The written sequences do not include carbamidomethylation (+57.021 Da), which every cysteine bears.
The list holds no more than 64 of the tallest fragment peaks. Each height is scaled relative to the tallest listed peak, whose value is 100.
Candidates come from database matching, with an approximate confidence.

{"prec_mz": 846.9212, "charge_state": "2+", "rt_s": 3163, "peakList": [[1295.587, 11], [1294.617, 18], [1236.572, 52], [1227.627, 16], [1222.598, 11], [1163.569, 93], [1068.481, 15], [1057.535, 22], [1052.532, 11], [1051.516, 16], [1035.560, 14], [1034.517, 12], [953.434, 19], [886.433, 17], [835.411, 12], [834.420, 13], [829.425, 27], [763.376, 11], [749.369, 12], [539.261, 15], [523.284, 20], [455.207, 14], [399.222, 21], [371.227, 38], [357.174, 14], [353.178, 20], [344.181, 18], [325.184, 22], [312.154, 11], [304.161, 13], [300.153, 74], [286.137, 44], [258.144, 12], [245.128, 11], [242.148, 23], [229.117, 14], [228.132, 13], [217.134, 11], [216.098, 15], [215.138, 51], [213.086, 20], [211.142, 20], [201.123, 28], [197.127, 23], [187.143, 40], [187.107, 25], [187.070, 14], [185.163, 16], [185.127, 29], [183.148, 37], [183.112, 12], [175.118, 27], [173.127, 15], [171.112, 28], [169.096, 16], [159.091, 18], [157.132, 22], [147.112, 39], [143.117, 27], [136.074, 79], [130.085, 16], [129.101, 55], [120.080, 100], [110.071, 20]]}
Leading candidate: LADVMPIDDAINFMK (confidence 0.55) / LADVMPIEDAVNFMK (confidence 0.35)
Measured neutral mass: 1691.828 Da
Marked peaks (top candidate): y(1) 147.11, y(4) 539.26, y(8) 953.43, y(10) 1163.57, y(11) 1294.62, b(2) 185.13, b(3) 300.15, b(4) 399.22, y(1)-18 129.10, y(1)-17 130.09, a(2) 157.13, a(4) 371.23, int ADV 286.14, F immonium 120.08

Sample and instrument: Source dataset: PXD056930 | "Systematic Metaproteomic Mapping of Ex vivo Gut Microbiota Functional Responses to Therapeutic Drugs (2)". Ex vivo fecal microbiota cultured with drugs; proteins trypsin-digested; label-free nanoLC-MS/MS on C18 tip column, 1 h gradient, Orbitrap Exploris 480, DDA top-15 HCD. The sample: organism: human gut metagenome; material: feces (ex vivo cultured gut microbiota). The peptides come from proteins digested with trypsin. Fragmentation by HCD; spectra measured on Orbitrap Exploris 480.